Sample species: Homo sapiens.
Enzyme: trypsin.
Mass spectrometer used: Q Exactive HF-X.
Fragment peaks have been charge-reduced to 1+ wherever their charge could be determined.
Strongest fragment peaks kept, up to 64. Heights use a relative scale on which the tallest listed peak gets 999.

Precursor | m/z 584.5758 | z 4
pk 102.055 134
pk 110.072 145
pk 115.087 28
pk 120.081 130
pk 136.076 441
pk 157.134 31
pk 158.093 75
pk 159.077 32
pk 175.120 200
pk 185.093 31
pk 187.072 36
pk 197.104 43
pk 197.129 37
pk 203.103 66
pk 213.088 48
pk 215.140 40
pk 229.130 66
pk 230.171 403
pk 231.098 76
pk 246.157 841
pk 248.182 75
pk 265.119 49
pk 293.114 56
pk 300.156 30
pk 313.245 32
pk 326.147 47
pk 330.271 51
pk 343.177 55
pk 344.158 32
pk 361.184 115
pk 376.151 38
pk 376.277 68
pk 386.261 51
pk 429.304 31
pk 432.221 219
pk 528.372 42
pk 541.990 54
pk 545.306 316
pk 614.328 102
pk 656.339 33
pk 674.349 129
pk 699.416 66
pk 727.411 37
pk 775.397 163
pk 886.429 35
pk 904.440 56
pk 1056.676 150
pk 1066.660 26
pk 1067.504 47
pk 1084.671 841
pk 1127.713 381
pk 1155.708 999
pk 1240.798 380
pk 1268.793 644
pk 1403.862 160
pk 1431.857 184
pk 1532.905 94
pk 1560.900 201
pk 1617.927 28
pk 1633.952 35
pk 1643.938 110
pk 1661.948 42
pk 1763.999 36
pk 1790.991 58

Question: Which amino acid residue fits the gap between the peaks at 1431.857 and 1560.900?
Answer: That is a gap of 129.043, so it matches glutamate (E) (residue mass 129.043).

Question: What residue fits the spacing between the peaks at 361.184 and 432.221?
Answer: Gap of 71.037 observed, consistent with residue mass 71.037 for alanine (A).

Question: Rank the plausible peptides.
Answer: {"GRELTGLK[+229.1629]ALYETELADAR": "confident, 99%"}

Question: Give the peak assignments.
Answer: 102.055 (imm. E); 136.076 (imm. Y); 158.093 (y1-NH3); 159.077 (TG internal); 175.120 (y1); 187.072 (AD internal); 197.104 (b2-NH3); 197.129 (LT-H2O internal); 203.103 (ET-CO internal); 213.088 (ET-H2O internal); 215.140 (LT internal); 229.130 (y2-NH3); 230.171 (whole tag); 231.098 (ET internal); 246.157 (y2); 265.119 (YE-CO internal); 293.114 (YE internal); 300.156 (LAD internal); 326.147 (b3-NH3); 343.177 (b3); 344.158 (y3-NH3); 361.184 (y3); 429.304 (K[+229.1629]A internal); 432.221 (y4); 528.372 (GLK[+229.1629] internal); 545.306 (y5); 614.328 (b6); 656.339 (y6-H2O); 674.349 (y6); 699.416 (a7); 727.411 (b7); 775.397 (y7); 886.429 (y8-H2O); 904.440 (y8); 1056.676 (a8); 1066.660 (b8-H2O); 1067.504 (y9); 1084.671 (b8); 1127.713 (a9); 1155.708 (b9); 1240.798 (a10); 1268.793 (b10); 1403.862 (a11); 1431.857 (b11); 1532.905 (a12); 1560.900 (b12); 1633.952 (a13); 1643.938 (b13-H2O); 1661.948 (b13); 1790.991 (b14)

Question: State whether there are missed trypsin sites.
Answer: Missed cleavage count: 2; located after R2 and K8.

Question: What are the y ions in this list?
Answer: y1, y2, y3, y4, y5, y6, y7, y8 and y9.

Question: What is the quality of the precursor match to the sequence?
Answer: By calculation the m/z is 584.5759, which means an error of -0.2 ppm.